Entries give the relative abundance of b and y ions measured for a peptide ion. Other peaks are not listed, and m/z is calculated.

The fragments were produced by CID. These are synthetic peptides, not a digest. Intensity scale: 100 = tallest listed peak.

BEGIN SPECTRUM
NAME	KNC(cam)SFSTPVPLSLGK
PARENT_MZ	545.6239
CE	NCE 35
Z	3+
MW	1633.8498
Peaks
159.113 ... 1% <y3++>, 202.092 ... 1% <b3++>, 204.134 ... 1% <y2>, 243.145 ... 1% <b2>, 245.608 ... 1% <b4++>
259.171 ... 1% <y5++>, 307.697 ... 18% <y6++>, 317.218 ... 2% <y3>, 319.142 ... 2% <b5++>, 357.231 ... 1% <y7++>
362.658 ... 2% <b6++>, 404.250 ... 41% <y4>, 405.758 ... 100% <y8++>, 413.182 ... 12% <b7++>, 456.282 ... 10% <y9++>
461.708 ... 5% <b8++>, 490.208 ... 2% <b4>, 499.798 ... 5% <y10++>, 511.242 ... 28% <b9++>, 517.334 ... 7% <y5>
559.769 ... 1% <b10++>, 573.332 ... 1% <y11++>, 614.387 ... 50% <y6>, 616.311 ... 5% <b11++>, 637.276 ... 6% <b5>
659.827 ... 2% <b12++>, 696.863 ... 2% <y13++>, 713.456 ... 3% <y7>, 716.369 ... 1% <b13++>, 724.308 ... 7% <b6>
744.879 ... 2% <b14++>, 753.885 ... 2% <y14++>, 810.508 ... 51% <y8>, 825.356 ... 35% <b7>, 911.556 ... 1% <y9>
922.409 ... 1% <b8>, 998.588 ... 1% <y10>, 1021.477 ... 4% <b9>
END SPECTRUM

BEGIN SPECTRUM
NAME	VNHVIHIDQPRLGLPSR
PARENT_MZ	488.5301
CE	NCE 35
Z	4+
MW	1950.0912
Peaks
175.119 ... 1% <y1>, 176.092 ... 1% <b3++>, 180.106 ... 1% <y3++>, 214.119 ... 4% <b2>, 225.627 ... 1% <b4++>
234.134 ... 1% <b6+++>, 262.151 ... 1% <y2>, 265.158 ... 1% <y5++>, 266.836 ... 1% <y7+++>, 271.829 ... 1% <b7+++>
299.187 ... 1% <y8+++>, 350.698 ... 20% <b6++>, 351.178 ... 20% <b3>, 352.858 ... 1% <b9+++>, 359.204 ... 4% <y3>
380.216 ... 1% <y10+++>, 399.751 ... 3% <y7++>, 407.240 ... 4% <b7++>, 417.910 ... 5% <y11+++>, 437.242 ... 2% <b11+++>
448.277 ... 9% <y8++>, 450.246 ... 5% <b4>, 463.597 ... 51% <y12+++>, 464.754 ... 13% <b8++>, 472.288 ... 2% <y4>
474.937 ... 2% <b12+++>, 493.944 ... 1% <b13+++>, 501.291 ... 8% <y13+++>, 512.307 ... 28% <y9++>, 528.783 ... 2% <b9++>
529.309 ... 2% <y5>, 531.639 ... 3% <b14+++>, 534.314 ... 19% <y14+++>, 563.330 ... 3% <b5>, 569.820 ... 50% <y10++>
577.309 ... 1% <b10++>, 580.001 ... 100% <y15+++>, 593.000 ... 1% <b16+++>, 618.015 ... 45% <y16+++>, 626.362 ... 30% <y11++>
642.393 ... 1% <y6>, 655.360 ... 1% <b11++>, 694.891 ... 11% <y12++>, 700.389 ... 6% <b6>, 740.413 ... 1% <b13++>
751.434 ... 19% <y13++>, 796.955 ... 2% <b14++>, 798.494 ... 1% <y7>, 813.473 ... 1% <b7>, 845.481 ... 1% <b15++>
869.497 ... 1% <y15++>, 895.547 ... 1% <y8>, 928.500 ... 1% <b8>, 1023.606 ... 1% <y9>, 1056.558 ... 1% <b9>
1138.633 ... 1% <y10>
END SPECTRUM

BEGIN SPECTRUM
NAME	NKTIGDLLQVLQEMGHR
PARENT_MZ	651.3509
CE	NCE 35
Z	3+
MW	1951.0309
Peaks
185.103 ... 1% <y3++>, 229.142 ... 1% <b4++>, 243.145 ... 9% <b2>, 250.624 ... 1% <y4++>, 312.178 ... 2% <y2>
315.145 ... 1% <y5++>, 315.166 ... 1% <b6++>, 344.193 ... 4% <b3>, 369.199 ... 6% <y3>, 379.174 ... 2% <y6++>
428.250 ... 2% <b8++>, 435.716 ... 4% <y7++>, 457.277 ... 3% <b4>, 485.250 ... 4% <y8++>, 492.280 ... 3% <b9++>
500.240 ... 8% <y4>, 514.298 ... 1% <b5>, 541.814 ... 11% <b10++>, 549.280 ... 4% <y9++>, 598.356 ... 1% <b11++>
605.822 ... 3% <y10++>, 629.282 ... 12% <y5>, 629.325 ... 12% <b6>, 662.364 ... 5% <y11++>, 662.385 ... 5% <b12++>
719.877 ... 2% <y12++>, 726.906 ... 2% <b13++>, 742.409 ... 2% <b7>, 748.388 ... 22% <y13++>, 757.341 ... 14% <y6>
792.427 ... 1% <b14++>, 804.930 ... 43% <y14++>, 855.454 ... 100% <y15++>, 855.493 ... 100% <b8>, 870.425 ... 13% <y7>
889.467 ... 3% <b16++>, 919.501 ... 1% <y16++>, 969.493 ... 5% <y8>, 983.552 ... 3% <b9>, 1082.620 ... 4% <b10>
1097.552 ... 3% <y9>, 1195.704 ... 1% <b11>, 1210.636 ... 1% <y10>, 1323.720 ... 1% <y11>, 1323.763 ... 1% <b12>
1452.806 ... 1% <b13>
END SPECTRUM

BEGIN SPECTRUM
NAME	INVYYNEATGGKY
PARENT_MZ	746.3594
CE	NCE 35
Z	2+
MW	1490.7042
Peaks
228.134 ... 19% <b2>, 310.176 ... 6% <y2>, 327.203 ... 28% <b3>, 367.198 ... 4% <y3>, 420.198 ... 1% <y8++>
424.219 ... 17% <y4>, 490.266 ... 16% <b4>, 525.267 ... 27% <y5>, 583.262 ... 2% <y10++>, 596.304 ... 17% <y6>
632.796 ... 13% <y11++>, 653.329 ... 22% <b5>, 655.822 ... 20% <b12++>, 725.346 ... 15% <y7>, 767.372 ... 10% <b6>
839.389 ... 38% <y8>, 896.415 ... 12% <b7>, 967.452 ... 15% <b8>, 1002.453 ... 75% <y9>, 1068.500 ... 11% <b9>
1125.521 ... 5% <b10>, 1165.516 ... 100% <y10>, 1182.543 ... 12% <b11>, 1264.584 ... 46% <y11>, 1310.638 ... 3% <b12>
1378.627 ... 5% <y12>
END SPECTRUM

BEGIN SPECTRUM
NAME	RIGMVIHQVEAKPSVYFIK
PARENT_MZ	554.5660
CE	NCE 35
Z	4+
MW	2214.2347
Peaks
204.136 ... 1% <y3++>, 260.197 ... 4% <y2>, 270.192 ... 2% <b2>, 279.165 ... 5% <b5++>, 312.513 ... 5% <b8+++>
327.214 ... 2% <b3>, 335.202 ... 2% <y5++>, 345.536 ... 4% <b9+++>, 378.718 ... 2% <y6++>, 388.550 ... 1% <b10+++>
394.557 ... 5% <y10+++>, 404.237 ... 23% <b7++>, 407.265 ... 10% <y3>, 412.229 ... 14% <b11+++>, 427.245 ... 72% <y7++>
427.580 ... 72% <y11+++>, 454.927 ... 6% <b12+++>, 458.254 ... 15% <b4>, 468.266 ... 54% <b8++>, 470.266 ... 14% <y12+++>
487.278 ... 25% <b13+++>, 491.292 ... 17% <y8++>, 515.952 ... 36% <y13+++>, 516.289 ... 36% <b14+++>, 517.800 ... 23% <b9++>
526.811 ... 58% <y9++>, 553.647 ... 1% <y14+++>, 557.323 ... 3% <b5>, 570.329 ... 11% <y4>, 582.321 ... 100% <b10++>
586.670 ... 9% <y15+++>, 591.332 ... 12% <y10++>, 617.840 ... 85% <b11++>, 630.350 ... 14% <y16+++>, 640.866 ... 27% <y11++>
649.357 ... 13% <y17+++>, 652.689 ... 34% <b17+++>, 669.397 ... 26% <y5>, 670.407 ... 69% <b6>, 681.887 ... 56% <b12++>
687.052 ... 8% <y18+++>, 690.384 ... 35% <b18+++>, 704.895 ... 35% <y12++>, 730.414 ... 23% <b13++>, 756.429 ... 14% <y6>
773.425 ... 30% <y13++>, 773.930 ... 30% <b14++>, 807.466 ... 14% <b7>, 823.464 ... 3% <b15++>, 829.967 ... 5% <y14++>
853.482 ... 56% <y7>, 879.501 ... 1% <y15++>, 935.524 ... 5% <b8>, 973.532 ... 3% <y17++>, 978.530 ... 7% <b17++>
981.577 ... 1% <y8>, 1034.593 ... 5% <b9>, 1035.072 ... 5% <b18++>, 1052.614 ... 1% <y9>, 1163.635 ... 1% <b10>
1234.672 ... 1% <b11>, 1280.725 ... 1% <y11>
END SPECTRUM

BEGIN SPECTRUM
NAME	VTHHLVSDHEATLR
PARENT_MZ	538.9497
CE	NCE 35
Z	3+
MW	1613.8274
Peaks
175.119 ... 7% <y1>, 195.129 ... 2% <y3++>, 201.123 ... 5% <b2>, 230.648 ... 1% <y4++>, 238.124 ... 1% <b4++>
288.203 ... 4% <y2>, 295.169 ... 2% <y5++>, 338.182 ... 12% <b3>, 344.200 ... 2% <b6++>, 363.698 ... 55% <y6++>
387.716 ... 2% <b7++>, 389.251 ... 16% <y3>, 421.212 ... 11% <y7++>, 460.288 ... 51% <y4>, 464.728 ... 34% <y8++>
475.241 ... 13% <b4>, 514.262 ... 46% <y9++>, 570.804 ... 42% <y10++>, 578.281 ... 28% <b10++>, 588.325 ... 11% <b5>
589.330 ... 45% <y5>, 613.799 ... 7% <b11++>, 639.333 ... 100% <y11++>, 664.323 ... 3% <b12++>, 687.394 ... 14% <b6>
707.863 ... 52% <y12++>, 726.389 ... 13% <y6>, 758.387 ... 16% <y13++>, 774.426 ... 2% <b7>, 841.416 ... 3% <y7>
889.453 ... 20% <b8>, 928.448 ... 10% <y8>, 1026.512 ... 1% <b9>, 1027.517 ... 11% <y9>, 1140.601 ... 4% <y10>
1277.660 ... 1% <y11>
END SPECTRUM

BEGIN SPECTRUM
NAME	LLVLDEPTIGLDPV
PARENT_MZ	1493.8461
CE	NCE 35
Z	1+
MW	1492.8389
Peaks
554.355 ... 1% <b5>, 613.356 ... 2% <y6>, 683.397 ... 7% <b6>, 780.450 ... 2% <b7>, 811.456 ... 24% <y8>
881.498 ... 19% <b8>, 940.499 ... 5% <y9>, 994.582 ... 73% <b9>, 1051.603 ... 22% <b10>, 1055.526 ... 1% <y10>
1164.688 ... 38% <b11>, 1168.610 ... 4% <y11>, 1267.678 ... 2% <y12>, 1279.714 ... 100% <b12>, 1376.767 ... 2% <b13>
END SPECTRUM

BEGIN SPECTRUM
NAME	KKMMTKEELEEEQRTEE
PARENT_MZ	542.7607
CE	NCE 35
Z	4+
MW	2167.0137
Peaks
250.145 ... 1% <b6+++>, 257.197 ... 1% <b2>, 260.143 ... 2% <b4++>, 277.103 ... 3% <y2>, 293.159 ... 1% <b7+++>
310.667 ... 1% <b5++>, 331.659 ... 5% <y5++>, 336.174 ... 1% <b8+++>, 373.868 ... 3% <b9+++>, 374.714 ... 1% <b6++>
378.151 ... 9% <y3>, 388.238 ... 1% <b3>, 396.180 ... 6% <y6++>, 416.882 ... 22% <b10+++>, 439.235 ... 1% <b7++>
460.701 ... 54% <y7++>, 502.911 ... 35% <b12+++>, 503.757 ... 58% <b8++>, 519.278 ... 1% <b4>, 525.223 ... 11% <y8++>
534.252 ... 100% <y4>, 545.597 ... 1% <b13+++>, 550.588 ... 1% <y13+++>, 560.299 ... 12% <b9++>, 581.765 ... 1% <y9++>
594.268 ... 1% <y14+++>, 597.631 ... 36% <b14+++>, 624.820 ... 26% <b10++>, 631.313 ... 34% <b15+++>, 637.949 ... 1% <y15+++>
646.286 ... 1% <y10++>, 662.310 ... 43% <y5>, 680.647 ... 9% <y16+++>, 689.341 ... 38% <b11++>, 748.421 ... 1% <b6>
753.863 ... 22% <b12++>, 791.353 ... 12% <y6>, 825.379 ... 1% <y13++>, 877.463 ... 1% <b7>, 895.942 ... 1% <b14++>
920.396 ... 4% <y7>, 956.419 ... 1% <y15++>, 1006.506 ... 1% <b8>, 1010.988 ... 1% <b16++>, 1020.467 ... 1% <y16++>
1049.438 ... 1% <y8>, 1119.590 ... 1% <b9>
END SPECTRUM

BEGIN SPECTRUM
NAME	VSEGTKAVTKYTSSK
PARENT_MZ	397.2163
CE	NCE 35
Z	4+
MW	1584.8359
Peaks
147.113 ... 1% <y1>, 161.092 ... 1% <y3++>, 187.108 ... 1% <b2>, 211.616 ... 1% <y4++>, 234.145 ... 1% <y2>
238.466 ... 1% <y6+++>, 272.148 ... 1% <y7+++>, 293.148 ... 1% <y5++>, 301.661 ... 1% <b6++>, 305.171 ... 1% <y8+++>
316.150 ... 1% <b3>, 321.177 ... 1% <y3>, 328.850 ... 1% <y9+++>, 334.526 ... 1% <b10+++>, 337.179 ... 1% <b7++>
357.195 ... 1% <y6++>, 371.549 ... 1% <y10+++>, 373.172 ... 1% <b4>, 388.880 ... 1% <b11+++>, 405.231 ... 1% <y11+++>
407.719 ... 1% <y7++>, 422.225 ... 1% <y4>, 422.563 ... 1% <b12+++>, 424.238 ... 5% <y12+++>, 437.237 ... 1% <b9++>
457.253 ... 1% <y8++>, 474.219 ... 1% <b5>, 492.772 ... 2% <y9++>, 496.263 ... 100% <y14+++>, 501.285 ... 1% <b10++>
556.819 ... 1% <y10++>, 582.817 ... 1% <b11++>, 585.288 ... 2% <y5>, 602.314 ... 1% <b6>, 607.343 ... 1% <y11++>
633.340 ... 1% <b12++>, 635.854 ... 3% <y12++>, 673.352 ... 1% <b7>, 676.856 ... 1% <b13++>, 700.375 ... 1% <y13++>
713.383 ... 1% <y6>, 720.372 ... 1% <b14++>, 743.891 ... 1% <y14++>, 772.420 ... 1% <b8>, 814.430 ... 1% <y7>
873.468 ... 1% <b9>, 913.499 ... 1% <y8>, 984.536 ... 1% <y9>
END SPECTRUM